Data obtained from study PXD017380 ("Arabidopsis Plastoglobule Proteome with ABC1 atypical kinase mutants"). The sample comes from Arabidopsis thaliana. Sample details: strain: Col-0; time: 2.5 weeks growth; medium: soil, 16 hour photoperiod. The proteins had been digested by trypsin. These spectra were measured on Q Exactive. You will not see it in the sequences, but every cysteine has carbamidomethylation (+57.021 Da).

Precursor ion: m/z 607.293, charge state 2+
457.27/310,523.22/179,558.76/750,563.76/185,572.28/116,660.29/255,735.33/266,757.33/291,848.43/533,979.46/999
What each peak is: y4 at 572.28 | y5 at 735.33 | y6 at 848.43 | y7 at 979.46 | y8^2 at 558.76 | b6 at 757.33 | internal MLYD at 523.22
First choice: PHMLYDYFK 0.99
Mods: none
Molecular formula: C59H80N12O14S
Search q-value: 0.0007